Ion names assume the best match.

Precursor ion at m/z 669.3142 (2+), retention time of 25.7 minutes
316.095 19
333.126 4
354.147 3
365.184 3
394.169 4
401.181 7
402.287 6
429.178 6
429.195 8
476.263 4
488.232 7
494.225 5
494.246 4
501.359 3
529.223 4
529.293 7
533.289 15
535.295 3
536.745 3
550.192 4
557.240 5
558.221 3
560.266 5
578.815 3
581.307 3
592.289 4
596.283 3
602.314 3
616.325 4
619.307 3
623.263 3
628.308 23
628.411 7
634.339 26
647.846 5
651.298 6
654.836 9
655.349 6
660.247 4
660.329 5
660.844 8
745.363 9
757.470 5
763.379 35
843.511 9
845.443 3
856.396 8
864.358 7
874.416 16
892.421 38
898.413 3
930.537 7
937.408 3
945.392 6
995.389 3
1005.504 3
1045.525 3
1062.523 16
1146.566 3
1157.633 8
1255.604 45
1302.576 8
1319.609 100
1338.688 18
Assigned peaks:
533.289 y5
634.339 y6 +T
763.379 y7 +E
892.421 y8 +E
1005.504 y9 +L
1062.523 y10 +G
616.325 y6-H2O
745.363 y7-H2O
874.416 y8-H2O
494.246 y9-H2O 2+
596.283 y11-H2O 2+
316.095 b3-NH3
429.178 b4-NH3
557.240 b5-H2O
558.221 b5-NH3
945.392 b9-H2O
429.195 int GLEE
Proposed sequence: QM(ox)GLEETGTLDK (99%)
PTMs: oxidation on M2; Chemical formula: C54H92N14O23S; Calculated monoisotopic mass: 1336.6180 Da; Error: -3.1 ppm; Cleavages seen: 6 of 11

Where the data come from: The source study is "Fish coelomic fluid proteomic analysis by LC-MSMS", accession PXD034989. Proteins were digested with trypsin. The instrument in this experiment was timsTOF Pro.